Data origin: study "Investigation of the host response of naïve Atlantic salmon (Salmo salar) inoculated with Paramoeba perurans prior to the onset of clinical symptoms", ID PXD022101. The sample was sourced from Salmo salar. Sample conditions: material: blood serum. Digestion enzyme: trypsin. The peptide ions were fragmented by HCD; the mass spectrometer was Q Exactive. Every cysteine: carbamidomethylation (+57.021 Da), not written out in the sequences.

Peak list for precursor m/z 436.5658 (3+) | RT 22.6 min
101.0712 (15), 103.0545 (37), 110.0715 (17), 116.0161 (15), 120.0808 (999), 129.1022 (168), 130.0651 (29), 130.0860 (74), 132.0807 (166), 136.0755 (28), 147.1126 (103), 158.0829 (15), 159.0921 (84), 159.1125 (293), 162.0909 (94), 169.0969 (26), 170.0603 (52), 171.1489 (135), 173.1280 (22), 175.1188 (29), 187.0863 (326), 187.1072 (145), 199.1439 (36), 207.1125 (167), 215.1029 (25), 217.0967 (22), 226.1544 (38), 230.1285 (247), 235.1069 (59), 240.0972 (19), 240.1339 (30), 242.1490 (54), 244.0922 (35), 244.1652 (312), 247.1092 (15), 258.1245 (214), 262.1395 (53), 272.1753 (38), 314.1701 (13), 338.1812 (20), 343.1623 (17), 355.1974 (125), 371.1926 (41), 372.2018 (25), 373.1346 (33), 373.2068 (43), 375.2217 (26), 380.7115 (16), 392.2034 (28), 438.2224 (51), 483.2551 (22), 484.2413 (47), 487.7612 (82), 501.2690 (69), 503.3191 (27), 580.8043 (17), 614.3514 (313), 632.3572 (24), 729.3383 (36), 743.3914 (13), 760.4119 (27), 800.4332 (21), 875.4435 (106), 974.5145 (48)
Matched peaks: y1 at 147.1126; y2 at 262.1395; y3 at 375.2217; y4 at 503.3191; y5 at 632.3572; y6 at 760.4119; y6²⁺ at 380.7115; y7 at 875.4435; y7²⁺ at 438.2224; y8 at 974.5145; y8²⁺ at 487.7612; y10²⁺ at 580.8043; b2 at 235.1069; y1-H2O at 129.1022; y1-NH3 at 130.0860; y5-H2O at 614.3514; y6-NH3 at 743.3914; y6-NH3²⁺ at 372.2018; b2-H2O at 217.0967; a2 at 207.1125; internal SV-CO at 159.1125; internal SV-H2O at 169.0969; internal VV-CO at 171.1489; internal SV at 187.1072; internal VV at 199.1439; internal VD at 215.1029; internal DQ at 244.0922; internal VVD at 314.1701; internal VDQ at 343.1623; internal DQE at 373.1346; immonium Q at 101.0712; immonium F at 120.0808
Putative peptide: FSVVDQEKIDK
Assignment confidence: secure
Modifications: none
Chemical formula: C58H94N14O20
Theoretical neutral mass: 1306.6769 Da
Intensity explained: 58%
Cleavages seen: 10 of 10
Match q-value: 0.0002
From protein: Beta-enolase (LOC100196671, A0A1S2X522)
Position in protein: 82-92
Residues the ladder does not order: none